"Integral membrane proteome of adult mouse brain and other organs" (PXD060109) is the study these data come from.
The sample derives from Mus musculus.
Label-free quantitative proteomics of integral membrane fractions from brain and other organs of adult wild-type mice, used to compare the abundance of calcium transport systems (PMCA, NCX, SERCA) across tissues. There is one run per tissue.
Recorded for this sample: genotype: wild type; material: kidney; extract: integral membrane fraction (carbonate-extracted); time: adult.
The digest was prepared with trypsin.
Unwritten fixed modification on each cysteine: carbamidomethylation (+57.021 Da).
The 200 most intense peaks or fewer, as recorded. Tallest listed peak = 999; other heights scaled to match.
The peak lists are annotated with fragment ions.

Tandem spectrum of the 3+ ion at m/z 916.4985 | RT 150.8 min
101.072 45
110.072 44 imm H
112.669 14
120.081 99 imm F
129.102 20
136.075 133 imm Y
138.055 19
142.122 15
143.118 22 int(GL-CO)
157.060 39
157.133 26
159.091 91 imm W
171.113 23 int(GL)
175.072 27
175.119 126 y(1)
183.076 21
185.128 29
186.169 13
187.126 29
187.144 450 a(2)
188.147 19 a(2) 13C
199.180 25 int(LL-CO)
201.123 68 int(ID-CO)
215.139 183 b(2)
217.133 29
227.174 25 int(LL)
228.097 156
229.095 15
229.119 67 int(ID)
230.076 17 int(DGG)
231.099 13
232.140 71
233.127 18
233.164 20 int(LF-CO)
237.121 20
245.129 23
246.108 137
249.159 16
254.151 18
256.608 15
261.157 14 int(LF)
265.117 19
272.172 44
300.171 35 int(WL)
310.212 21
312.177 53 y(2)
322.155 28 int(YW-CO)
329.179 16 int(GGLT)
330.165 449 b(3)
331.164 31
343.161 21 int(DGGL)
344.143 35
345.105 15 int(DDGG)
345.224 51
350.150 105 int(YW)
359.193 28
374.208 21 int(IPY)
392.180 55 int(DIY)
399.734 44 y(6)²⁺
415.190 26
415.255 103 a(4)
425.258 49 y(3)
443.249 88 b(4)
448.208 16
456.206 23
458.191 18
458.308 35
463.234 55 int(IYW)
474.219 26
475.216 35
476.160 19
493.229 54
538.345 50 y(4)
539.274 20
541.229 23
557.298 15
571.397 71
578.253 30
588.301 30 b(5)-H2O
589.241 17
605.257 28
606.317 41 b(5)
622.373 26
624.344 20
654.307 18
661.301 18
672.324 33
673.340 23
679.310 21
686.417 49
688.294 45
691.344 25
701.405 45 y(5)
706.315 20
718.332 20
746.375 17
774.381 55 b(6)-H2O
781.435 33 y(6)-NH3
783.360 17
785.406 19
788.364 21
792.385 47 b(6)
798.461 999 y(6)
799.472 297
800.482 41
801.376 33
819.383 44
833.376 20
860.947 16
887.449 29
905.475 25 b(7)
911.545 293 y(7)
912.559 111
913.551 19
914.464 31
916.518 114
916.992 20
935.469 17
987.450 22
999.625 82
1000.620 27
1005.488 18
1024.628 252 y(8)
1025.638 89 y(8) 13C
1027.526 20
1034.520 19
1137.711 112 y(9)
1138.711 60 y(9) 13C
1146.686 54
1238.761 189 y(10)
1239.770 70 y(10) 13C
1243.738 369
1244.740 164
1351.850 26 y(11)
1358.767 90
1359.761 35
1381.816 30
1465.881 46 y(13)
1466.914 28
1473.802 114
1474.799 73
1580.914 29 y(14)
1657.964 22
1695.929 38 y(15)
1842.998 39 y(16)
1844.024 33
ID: TIDIYWLFDDGGLTLLIPYLLHR
Estimated probability: 0.99
Modifications: none
Precursor mass error: +0.1 ppm
Share of listed intensity explained: 57%
Bonds covered: 20 of 22
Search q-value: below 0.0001
Protein: Solute carrier family 12 member 3 (Slc12a3, P59158)
Protein positions: 811-833
Taxon: Mus musculus
Order not fixed by the main ion series: T1-I2
Looks chimeric with: SSALDDPFSILDLLLGR/2 at m/z 916.50, with b(2) 175.07, y(2) 232.14, b(3) 246.11, y(3) 345.22, b(4) 359.19, y(4) 458.31, b(5) 474.22, b(6) 589.24, y(6) 686.42, y(10) 1146.69, y(11) 1243.74, y(12) 1358.77, y(13) 1473.80